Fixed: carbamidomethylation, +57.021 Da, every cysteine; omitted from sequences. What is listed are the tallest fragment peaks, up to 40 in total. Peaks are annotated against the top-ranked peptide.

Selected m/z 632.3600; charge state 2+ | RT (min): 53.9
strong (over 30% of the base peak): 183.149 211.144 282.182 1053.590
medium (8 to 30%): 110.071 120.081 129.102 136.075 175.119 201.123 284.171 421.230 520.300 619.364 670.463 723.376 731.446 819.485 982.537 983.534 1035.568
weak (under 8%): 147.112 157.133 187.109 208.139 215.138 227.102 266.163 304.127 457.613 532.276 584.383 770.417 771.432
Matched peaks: 183.15 (a2), 1053.59 (y9), 211.14 (b2), 282.18 (b3), 819.49 (y7), 421.23 (y3), 136.08 (imm Y), 284.17 (y2), 129.10 (y1-H2O), 619.36 (y5), 520.30 (y4), 110.07 (imm H), 201.12 (int. SI), 1035.57 (y9-H2O), 983.53 (y8 13C), 982.54 (y8), 147.11 (y1), 532.28 (b5), 266.16 (y2-H2O)
Proposed peptide: PIAYSIVVHHK (90%)
Modified residues: none; Precursor error: -6.4 ppm; Backbone bonds with an ion: 9 of 10; Source protein: Beta-1,3-galactosyl-O-glycosyl-glycoprotein beta-1,6-N-acetylglucosaminyltransferase (GCNT1, Q02742); Residues: 122-132; Species: Homo sapiens; Measured neutral mass: 1262.705 Da; Stretches of unproven order: P1-I2

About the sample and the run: The specimen is from Homo sapiens. Tandem mass spectra were obtained by HCD.